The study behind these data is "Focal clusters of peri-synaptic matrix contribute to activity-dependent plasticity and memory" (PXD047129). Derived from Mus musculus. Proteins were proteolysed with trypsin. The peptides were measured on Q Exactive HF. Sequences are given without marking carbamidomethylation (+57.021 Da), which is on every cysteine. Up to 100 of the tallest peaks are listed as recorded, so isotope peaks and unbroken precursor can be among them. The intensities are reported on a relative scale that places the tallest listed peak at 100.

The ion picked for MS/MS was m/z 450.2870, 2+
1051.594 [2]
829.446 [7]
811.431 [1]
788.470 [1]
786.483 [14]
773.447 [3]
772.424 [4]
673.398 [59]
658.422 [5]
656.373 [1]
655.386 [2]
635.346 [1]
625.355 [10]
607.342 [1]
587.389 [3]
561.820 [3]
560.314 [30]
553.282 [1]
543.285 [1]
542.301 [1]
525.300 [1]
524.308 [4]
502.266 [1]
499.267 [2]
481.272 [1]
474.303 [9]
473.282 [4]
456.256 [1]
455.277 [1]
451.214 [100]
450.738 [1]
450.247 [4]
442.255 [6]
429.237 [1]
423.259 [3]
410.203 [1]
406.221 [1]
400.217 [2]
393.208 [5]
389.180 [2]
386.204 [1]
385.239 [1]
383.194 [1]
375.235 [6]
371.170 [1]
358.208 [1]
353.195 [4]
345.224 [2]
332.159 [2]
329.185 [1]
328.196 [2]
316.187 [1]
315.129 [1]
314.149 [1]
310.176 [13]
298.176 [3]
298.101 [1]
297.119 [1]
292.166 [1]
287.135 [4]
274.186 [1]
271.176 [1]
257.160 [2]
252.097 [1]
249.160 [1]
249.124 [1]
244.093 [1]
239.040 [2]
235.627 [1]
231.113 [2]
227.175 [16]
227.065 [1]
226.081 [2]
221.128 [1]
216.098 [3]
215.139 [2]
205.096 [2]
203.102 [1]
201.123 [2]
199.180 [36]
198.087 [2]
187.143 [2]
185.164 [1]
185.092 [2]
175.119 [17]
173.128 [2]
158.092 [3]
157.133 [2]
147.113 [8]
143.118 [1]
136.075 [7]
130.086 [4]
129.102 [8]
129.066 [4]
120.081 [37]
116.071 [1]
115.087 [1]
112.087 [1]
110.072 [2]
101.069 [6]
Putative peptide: ILLSQAVR
Assignment confidence: high, 99%
Modifications: none
Formula: C40H74N12O11
Calculated monoisotopic mass: 898.5600 Da
Mass error: -0.6 ppm
Bond coverage: 7 of 7
Measured neutral mass: 898.559 Da
Residues whose order the peaks leave open: none
Ion assignments:
immonium R-NH3	112.087
y1-NH3	158.092
internal-LS-CO	173.128
y1	175.119
internal-SQ-H2O	198.087
a2	199.180
internal-LS	201.123
internal-SQ	216.098
b2	227.175
y2-NH3	257.160
y2	274.186
internal-SQA	287.135
y3-NH3	328.196
internal-LSQ	329.185
y3	345.224
internal-SQAV	386.204
internal-LSQA	400.217
y4-NH3	456.256
y4	473.282
y5-H2O	542.301
y5-NH3	543.285
y5	560.314
y6-H2O	655.386
y6-NH3	656.373
y6	673.398
y7	786.483
Likely interfering peptide: QDALVSLR, 2+, precursor 451.26. Ions: b2 244.093, b3 315.129, y3 375.235, y4 474.303, y5 587.389, y6 658.422, y7 773.447